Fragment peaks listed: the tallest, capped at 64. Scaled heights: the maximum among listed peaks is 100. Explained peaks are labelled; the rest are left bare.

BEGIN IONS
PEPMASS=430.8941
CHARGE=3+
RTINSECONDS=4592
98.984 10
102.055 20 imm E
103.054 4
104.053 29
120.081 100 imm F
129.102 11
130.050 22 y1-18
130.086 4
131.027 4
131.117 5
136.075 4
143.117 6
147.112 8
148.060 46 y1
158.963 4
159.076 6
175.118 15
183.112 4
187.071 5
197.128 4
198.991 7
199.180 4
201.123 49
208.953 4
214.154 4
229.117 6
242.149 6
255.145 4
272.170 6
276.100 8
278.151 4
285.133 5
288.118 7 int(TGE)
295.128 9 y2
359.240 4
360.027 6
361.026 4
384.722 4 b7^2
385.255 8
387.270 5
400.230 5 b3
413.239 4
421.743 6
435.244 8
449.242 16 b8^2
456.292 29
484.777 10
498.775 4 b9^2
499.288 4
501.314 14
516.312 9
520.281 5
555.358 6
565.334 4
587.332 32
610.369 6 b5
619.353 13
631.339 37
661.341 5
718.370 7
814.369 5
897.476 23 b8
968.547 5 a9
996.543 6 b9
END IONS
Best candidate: KRDPITGEVFE
Probability: 0.99
Mods: none
Calculated mass: 1289.6616 Da
Precursor error: -0.8 ppm
Bonds covered: 6 of 10
Organism: Saccharomyces cerevisiae

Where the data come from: Derived from Saccharomyces cerevisiae. Sample conditions: material: whole cell lysate, affinity pulldown eluate; medium: YPD; time: mid-exponential phase. Digestion: trypsin. The data come from Q Exactive.